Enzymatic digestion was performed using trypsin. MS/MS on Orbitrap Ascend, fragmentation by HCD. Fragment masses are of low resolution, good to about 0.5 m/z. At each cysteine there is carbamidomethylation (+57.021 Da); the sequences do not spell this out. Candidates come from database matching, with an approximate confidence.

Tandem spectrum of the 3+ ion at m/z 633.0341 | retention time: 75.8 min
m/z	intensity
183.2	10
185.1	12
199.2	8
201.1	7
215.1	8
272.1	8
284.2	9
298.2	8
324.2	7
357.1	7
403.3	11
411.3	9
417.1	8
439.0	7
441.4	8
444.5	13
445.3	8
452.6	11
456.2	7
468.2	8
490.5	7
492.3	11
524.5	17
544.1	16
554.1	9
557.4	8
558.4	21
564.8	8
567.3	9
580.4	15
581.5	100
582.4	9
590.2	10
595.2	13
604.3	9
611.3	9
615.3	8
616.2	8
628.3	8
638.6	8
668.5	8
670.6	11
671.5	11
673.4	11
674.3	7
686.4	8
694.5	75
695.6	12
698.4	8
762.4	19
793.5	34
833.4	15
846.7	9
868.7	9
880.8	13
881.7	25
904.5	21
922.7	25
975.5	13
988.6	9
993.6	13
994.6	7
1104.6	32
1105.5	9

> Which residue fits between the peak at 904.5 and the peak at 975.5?
The interval measures 71.0 and matches alanine (A), residue mass 71.0.

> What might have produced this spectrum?
YK(+8)EVYAAAAEVLGLILR(+10)
P(correct): 0.99

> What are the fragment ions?
y1 at 185.1, b3^2 at 215.1, y2 at 298.2, y3 at 411.3, b7^2 at 417.1, y4 at 524.5, y5 at 581.5, y5+i at 582.4, b5-H2O at 673.4, y6 at 694.5, y6+i at 695.6, b6 at 762.4, y7 at 793.5, b7 at 833.4, b8 at 904.5, y8 at 922.7, b9 at 975.5, y9 at 993.6, y9+i at 994.6, b10 at 1104.6, b10+i at 1105.5

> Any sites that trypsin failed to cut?
No missed cleavages.

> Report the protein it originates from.
DNA-dependent protein kinase catalytic subunit (PRKDC, P78527), residues 2312 to 2328.

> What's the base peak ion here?
The ion at m/z 581.5 is y5, corresponding to the last 5 residues (GLILR), charge 1+.

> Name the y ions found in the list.
y1, y2, y3, y4, y5, y6, y7, y8 and y9.